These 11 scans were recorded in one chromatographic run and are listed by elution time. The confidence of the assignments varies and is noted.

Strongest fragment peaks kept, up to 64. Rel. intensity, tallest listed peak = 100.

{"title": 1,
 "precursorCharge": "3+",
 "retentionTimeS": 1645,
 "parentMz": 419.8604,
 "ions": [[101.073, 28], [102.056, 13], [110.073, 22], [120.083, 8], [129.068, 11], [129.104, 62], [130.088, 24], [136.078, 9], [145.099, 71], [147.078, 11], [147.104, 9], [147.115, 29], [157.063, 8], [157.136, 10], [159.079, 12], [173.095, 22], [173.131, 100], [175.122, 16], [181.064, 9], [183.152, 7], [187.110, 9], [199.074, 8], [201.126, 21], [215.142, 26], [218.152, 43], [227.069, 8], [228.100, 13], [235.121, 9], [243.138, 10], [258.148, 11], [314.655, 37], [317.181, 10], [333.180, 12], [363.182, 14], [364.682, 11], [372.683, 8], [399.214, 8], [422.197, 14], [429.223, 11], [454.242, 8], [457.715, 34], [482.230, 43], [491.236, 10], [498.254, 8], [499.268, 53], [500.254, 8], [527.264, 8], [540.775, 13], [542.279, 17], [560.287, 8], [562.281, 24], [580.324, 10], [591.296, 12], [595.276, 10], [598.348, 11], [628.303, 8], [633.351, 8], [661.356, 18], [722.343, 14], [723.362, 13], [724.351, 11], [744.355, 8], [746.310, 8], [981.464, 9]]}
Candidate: EDVADNW[Oxidation]HQK
Probability correct: 35%
Other candidates: anything else (65%)
Assignments:
mz,ion
102.056,a1
110.073,imm(H)
130.088,y1-NH3
147.115,y1
227.069,b2-H2O
258.148,y2-NH3
364.682,y5(2+)
422.197,y6(2+)
457.715,y7(2+)

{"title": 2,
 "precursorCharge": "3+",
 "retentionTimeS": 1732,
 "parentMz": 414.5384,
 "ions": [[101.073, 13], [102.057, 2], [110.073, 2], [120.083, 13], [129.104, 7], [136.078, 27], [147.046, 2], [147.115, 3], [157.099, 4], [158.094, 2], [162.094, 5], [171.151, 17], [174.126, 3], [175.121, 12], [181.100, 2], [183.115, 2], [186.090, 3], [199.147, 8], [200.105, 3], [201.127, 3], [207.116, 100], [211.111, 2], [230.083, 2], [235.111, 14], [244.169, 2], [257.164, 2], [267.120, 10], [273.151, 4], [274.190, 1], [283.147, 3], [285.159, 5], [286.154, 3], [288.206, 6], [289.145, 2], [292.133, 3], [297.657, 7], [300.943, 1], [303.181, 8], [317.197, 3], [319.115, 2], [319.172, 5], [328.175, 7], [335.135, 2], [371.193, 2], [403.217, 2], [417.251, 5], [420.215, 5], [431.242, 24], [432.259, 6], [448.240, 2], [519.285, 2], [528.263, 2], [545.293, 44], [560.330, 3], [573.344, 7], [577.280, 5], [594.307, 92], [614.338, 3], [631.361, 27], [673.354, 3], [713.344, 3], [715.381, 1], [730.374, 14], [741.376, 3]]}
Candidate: YM[Oxidation]KDN[Deamidated]GVEIR
Probability correct: 50%
Other candidates: anything else (50%)
Assignments:
mz,ion
102.057,imm(E)
136.078,imm(Y)
158.094,y1-NH3
175.121,y1
288.206,y2
335.135,b5(2+)
417.251,y3
573.344,y5

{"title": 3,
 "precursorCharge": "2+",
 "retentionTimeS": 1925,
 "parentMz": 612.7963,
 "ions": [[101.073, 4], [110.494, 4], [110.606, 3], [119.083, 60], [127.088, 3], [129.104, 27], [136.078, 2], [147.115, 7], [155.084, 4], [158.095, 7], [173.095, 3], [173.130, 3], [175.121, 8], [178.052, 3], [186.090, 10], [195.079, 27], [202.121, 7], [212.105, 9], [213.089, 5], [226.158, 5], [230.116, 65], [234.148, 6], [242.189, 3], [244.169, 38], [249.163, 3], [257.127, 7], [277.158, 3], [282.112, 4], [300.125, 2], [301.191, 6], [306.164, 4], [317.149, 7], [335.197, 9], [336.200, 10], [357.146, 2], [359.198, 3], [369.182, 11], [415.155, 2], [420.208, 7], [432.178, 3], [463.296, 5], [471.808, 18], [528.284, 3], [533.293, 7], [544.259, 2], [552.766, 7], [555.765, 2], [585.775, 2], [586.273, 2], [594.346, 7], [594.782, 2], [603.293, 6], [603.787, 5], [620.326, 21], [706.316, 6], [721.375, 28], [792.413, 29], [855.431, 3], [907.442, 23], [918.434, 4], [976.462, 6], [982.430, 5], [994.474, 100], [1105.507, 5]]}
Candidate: TQSDATSLNMR picked at isotope +1
Probability correct: 99%
Other candidates: none close
Assignments:
mz,ion
101.073,imm(Q)
155.084,internal-AT-H2O
158.095,y1-NH3
173.095,internal-AT
175.121,y1
202.121,a2
212.105,b2-H2O
213.089,b2-NH3
230.116,b2
300.125,b3-NH3
306.164,y2
317.149,b3
415.155,b4-NH3
420.208,y3
432.178,b4
533.293,y4
552.766,y10-H2O(2+)
603.293,prec-H2O(2+)
603.787,prec-NH3(2+)
620.326,y5
721.375,y6
792.413,y7
907.442,y8
918.434,b9
976.462,y9-H2O
994.474,y9
1105.507,y10-NH3

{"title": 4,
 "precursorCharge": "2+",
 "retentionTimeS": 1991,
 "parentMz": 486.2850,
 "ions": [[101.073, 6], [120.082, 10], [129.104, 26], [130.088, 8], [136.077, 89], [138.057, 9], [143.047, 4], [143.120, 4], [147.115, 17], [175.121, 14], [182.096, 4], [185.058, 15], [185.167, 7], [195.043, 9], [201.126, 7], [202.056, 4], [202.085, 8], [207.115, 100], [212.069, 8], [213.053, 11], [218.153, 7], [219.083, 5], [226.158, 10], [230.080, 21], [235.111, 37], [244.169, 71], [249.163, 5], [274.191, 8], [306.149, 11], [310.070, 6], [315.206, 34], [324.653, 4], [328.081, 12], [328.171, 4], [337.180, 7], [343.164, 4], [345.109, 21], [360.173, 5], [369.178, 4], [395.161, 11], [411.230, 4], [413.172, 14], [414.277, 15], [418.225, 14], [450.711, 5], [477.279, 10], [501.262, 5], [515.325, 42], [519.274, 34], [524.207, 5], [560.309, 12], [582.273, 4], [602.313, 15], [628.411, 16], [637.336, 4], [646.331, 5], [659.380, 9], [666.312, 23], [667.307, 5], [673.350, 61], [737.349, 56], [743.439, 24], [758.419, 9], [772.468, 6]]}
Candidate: QAIVN[Deamidated]QVAK
Probability correct: 65%
Other candidates: QAIVNQ[Deamidated]VAK (20%); anything else (15%)
Same sequence; the site is what is uncertain.
Assignments for the leading candidate:
mz,ion
101.073,a1
129.104,y1-H2O
130.088,y1-NH3
147.115,y1
182.096,b2-H2O
201.126,y2-NH3
218.153,y2
477.279,prec-H2O(2+)
560.309,y5
637.336,b6-H2O
659.380,y6
772.468,y7

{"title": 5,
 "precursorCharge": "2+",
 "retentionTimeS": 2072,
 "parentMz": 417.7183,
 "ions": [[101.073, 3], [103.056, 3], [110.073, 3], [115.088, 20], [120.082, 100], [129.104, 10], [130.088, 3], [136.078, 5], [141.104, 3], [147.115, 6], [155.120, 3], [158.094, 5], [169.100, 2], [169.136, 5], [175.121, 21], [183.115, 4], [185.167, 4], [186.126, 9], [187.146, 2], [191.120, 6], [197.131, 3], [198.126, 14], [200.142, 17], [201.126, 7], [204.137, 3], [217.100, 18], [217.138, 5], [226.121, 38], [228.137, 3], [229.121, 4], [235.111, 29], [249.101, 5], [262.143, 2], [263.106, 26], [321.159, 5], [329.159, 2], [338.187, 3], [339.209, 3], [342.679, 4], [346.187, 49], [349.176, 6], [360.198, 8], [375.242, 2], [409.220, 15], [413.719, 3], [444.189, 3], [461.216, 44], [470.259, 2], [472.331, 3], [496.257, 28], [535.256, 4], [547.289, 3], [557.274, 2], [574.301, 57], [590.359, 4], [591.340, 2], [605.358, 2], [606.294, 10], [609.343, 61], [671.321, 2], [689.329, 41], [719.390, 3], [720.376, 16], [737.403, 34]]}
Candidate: NIAWSDK picked at isotope +1
Probability correct: 70%
Other candidates: anything else (30%)
Assignments:
mz,ion
129.104,y1-H2O
130.088,y1-NH3
147.115,y1
200.142,a2
228.137,b2
262.143,y2
349.176,y3
360.198,y6(2+)
535.256,y4
606.294,y5

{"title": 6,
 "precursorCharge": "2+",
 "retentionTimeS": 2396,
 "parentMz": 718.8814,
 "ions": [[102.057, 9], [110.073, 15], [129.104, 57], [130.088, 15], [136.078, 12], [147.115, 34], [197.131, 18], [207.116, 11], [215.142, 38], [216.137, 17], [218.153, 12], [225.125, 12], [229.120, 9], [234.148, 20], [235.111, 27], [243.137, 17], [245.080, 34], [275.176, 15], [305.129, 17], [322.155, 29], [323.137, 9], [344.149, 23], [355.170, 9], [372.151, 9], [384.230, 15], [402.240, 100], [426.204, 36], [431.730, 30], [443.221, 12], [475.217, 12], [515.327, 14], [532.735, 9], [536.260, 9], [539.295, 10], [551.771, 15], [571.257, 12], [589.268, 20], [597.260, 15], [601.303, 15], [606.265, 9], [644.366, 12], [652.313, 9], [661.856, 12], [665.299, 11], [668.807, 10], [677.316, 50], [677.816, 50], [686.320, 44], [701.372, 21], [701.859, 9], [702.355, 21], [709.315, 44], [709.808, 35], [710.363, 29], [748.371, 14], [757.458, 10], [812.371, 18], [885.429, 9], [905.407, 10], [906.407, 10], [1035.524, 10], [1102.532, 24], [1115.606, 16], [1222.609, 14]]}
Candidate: no reliable match

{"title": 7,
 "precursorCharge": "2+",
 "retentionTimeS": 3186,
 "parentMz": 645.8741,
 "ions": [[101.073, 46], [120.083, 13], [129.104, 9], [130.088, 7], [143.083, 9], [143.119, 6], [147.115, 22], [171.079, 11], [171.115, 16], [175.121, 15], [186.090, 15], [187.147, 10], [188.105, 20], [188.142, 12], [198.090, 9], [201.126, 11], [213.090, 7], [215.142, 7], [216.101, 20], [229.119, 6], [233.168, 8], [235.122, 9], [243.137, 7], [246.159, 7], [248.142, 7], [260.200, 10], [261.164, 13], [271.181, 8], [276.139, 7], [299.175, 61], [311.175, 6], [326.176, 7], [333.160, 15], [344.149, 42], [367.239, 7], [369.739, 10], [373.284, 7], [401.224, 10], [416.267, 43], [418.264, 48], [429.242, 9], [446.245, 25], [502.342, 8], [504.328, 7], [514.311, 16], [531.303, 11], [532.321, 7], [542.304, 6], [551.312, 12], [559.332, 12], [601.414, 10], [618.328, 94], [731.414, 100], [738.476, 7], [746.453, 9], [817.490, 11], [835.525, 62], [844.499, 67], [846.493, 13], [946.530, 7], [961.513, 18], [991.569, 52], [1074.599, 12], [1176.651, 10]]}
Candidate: LGQFLISDGIAR picked at isotope +1
Probability correct: 99%
Other candidates: none close
Assignments:
mz,ion
101.073,imm(Q)
120.083,imm(F)
143.119,a2
171.115,b2
175.121,y1
186.090,internal-GQ
201.126,internal-IS
233.168,internal-FL-CO
246.159,y2
248.142,internal-QF-CO
261.164,internal-FL
271.181,a3
276.139,internal-QF
299.175,b3
333.160,internal-GQF
416.267,y4
429.242,internal-LISD
446.245,b4
542.304,b5-NH3
551.312,y10-H2O(2+)
559.332,b5
618.328,y6
731.414,y7
844.499,y8
991.569,y9
1176.651,y11

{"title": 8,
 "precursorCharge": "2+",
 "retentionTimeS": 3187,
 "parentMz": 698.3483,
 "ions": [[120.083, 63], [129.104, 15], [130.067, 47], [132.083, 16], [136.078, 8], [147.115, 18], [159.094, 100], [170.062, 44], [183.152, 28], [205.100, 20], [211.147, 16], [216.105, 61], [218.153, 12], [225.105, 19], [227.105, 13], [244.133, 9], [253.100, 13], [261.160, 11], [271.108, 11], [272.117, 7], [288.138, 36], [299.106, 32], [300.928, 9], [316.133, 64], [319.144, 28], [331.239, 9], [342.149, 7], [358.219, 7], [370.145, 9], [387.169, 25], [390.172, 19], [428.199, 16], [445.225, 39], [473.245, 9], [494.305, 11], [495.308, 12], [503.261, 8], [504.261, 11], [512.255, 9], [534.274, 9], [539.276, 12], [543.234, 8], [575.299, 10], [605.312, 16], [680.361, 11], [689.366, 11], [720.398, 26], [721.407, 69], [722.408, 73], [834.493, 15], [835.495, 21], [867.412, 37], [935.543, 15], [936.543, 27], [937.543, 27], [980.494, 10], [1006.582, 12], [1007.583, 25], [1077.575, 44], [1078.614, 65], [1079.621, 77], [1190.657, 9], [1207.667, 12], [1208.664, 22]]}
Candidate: FGNPIFDAAW[Oxidation]NK
Probability correct: 75%
Other candidates: anything else (25%)
Assignments:
mz,ion
120.083,imm(F)
129.104,y1-H2O
147.115,y1
159.094,imm(W)
205.100,b2
244.133,y2-NH3
261.160,y2
319.144,b3
358.219,internal-PIF
445.225,y3-H2O
473.245,internal-PIFD
512.255,b5-NH3
534.274,y4
539.276,y9(2+)
605.312,y5
867.412,y7
980.494,y8

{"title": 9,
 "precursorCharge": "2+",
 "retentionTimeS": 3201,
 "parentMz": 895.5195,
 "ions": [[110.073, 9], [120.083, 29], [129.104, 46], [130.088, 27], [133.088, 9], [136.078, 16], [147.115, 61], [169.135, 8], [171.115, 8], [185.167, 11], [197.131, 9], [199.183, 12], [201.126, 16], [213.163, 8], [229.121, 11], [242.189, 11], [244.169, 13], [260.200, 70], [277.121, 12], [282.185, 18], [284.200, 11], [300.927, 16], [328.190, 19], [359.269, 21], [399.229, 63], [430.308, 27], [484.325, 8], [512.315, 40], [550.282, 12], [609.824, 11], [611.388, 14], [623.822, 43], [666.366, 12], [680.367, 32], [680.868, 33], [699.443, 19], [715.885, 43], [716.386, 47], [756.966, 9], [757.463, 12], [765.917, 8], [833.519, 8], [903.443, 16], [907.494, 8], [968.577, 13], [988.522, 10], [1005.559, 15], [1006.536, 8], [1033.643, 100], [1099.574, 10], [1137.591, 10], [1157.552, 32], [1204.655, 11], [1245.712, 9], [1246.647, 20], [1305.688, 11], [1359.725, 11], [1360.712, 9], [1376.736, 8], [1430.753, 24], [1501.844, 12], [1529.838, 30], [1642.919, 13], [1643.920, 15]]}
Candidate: FEDQVQRPVFIAVLK picked at isotope +1
Probability correct: 99%
Other candidates: none close
Assignments:
mz,ion
120.083,imm(F)
129.104,y1-H2O
130.088,y1-NH3
147.115,y1
242.189,y2-H2O
260.200,y2
277.121,b2
284.200,internal-IAV
359.269,y3
430.308,y4
550.282,b9(2+)
623.822,b10(2+)
680.367,b11(2+)
680.868,b11(2+)+i
699.443,y12(2+)
715.885,b12(2+)
716.386,b12(2+)+i
756.966,y13(2+)
757.463,y13(2+)+i
903.443,b7
1099.574,b9
1246.647,b10
1359.725,b11
1430.753,b12
1501.844,a13
1529.838,b13
1642.919,b14
1643.920,b14+i

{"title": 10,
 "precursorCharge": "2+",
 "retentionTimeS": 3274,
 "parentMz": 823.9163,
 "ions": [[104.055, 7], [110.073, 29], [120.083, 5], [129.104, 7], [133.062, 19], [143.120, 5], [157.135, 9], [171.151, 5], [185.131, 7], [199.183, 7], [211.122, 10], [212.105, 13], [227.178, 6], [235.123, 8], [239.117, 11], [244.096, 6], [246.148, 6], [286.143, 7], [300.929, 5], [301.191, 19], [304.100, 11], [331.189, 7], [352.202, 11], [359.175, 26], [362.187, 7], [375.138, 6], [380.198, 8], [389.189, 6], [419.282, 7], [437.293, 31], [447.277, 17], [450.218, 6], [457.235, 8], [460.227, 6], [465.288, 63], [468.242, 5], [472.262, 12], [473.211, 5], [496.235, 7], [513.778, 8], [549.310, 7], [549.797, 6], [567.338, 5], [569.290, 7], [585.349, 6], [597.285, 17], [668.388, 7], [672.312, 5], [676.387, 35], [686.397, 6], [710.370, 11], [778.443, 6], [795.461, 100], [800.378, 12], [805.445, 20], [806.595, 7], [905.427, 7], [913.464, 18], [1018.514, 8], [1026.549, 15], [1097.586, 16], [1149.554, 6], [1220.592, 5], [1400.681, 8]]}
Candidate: TSAHFQQLLAMDGIN picked at isotope +1
Probability correct: 99%
Other candidates: none close
Assignments:
mz,ion
104.055,imm(M)
110.073,imm(H)
120.083,imm(F)
133.062,y1
246.148,y2
286.143,y3-NH3
304.100,internal-MDG
375.138,internal-AMDG
457.235,b8(2+)
513.778,b9(2+)
672.312,b6
800.378,b7
913.464,b8
1026.549,b9
1097.586,b10
1400.681,b13

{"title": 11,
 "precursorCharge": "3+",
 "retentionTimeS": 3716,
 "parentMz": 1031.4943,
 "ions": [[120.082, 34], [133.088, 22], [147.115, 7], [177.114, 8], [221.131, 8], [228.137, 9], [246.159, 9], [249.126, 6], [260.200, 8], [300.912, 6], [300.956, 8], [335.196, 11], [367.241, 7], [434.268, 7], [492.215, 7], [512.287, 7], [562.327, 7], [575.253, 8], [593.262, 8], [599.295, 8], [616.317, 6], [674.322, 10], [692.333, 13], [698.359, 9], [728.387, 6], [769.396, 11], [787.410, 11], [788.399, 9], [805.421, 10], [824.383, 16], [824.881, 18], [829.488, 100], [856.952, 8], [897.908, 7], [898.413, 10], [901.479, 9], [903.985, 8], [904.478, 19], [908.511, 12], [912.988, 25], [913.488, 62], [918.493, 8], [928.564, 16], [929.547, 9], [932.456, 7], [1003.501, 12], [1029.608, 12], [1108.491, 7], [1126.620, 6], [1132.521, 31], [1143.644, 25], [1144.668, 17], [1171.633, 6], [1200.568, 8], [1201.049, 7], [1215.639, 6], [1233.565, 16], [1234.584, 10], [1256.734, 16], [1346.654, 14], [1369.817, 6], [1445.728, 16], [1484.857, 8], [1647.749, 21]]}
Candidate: TGFSEAVLASDAFFPMDDSVAYAADHDIK picked at isotope +2
Probability correct: 90%
Other candidates: none close
Assignments:
mz,ion
120.082,imm(F)
147.115,y1
260.200,y2
512.287,y4
575.253,b6-H2O
593.262,b6
674.322,b7-H2O
692.333,b7
698.359,y6
769.396,y7
787.410,b8-H2O
805.421,b8
824.383,y15(2+)
824.881,y15(2+)+i
897.908,y16(2+)
898.413,y16(2+)+i
932.456,y8
1003.501,y9
1647.749,y15

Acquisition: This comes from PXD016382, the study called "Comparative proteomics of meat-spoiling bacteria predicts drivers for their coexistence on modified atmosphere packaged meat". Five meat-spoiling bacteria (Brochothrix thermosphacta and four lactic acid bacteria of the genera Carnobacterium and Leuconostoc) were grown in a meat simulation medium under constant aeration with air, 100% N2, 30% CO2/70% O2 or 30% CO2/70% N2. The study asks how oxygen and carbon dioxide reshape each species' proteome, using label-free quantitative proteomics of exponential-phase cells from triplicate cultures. Cells lysed in 8 M urea by bead beating, reduced (DTT), alkylated (chloroacetamide), trypsin digested, desalted; nanoLC C18 50 min gradient on Q Exactive HF-X, DDA, HCD, positive mode, label-free quantification. Experimental condition: material: bacterial cells; medium: meat simulation medium; time: exponential growth phase. Proteins were digested with trypsin. Run on Q Exactive HF-X, fragmented with HCD.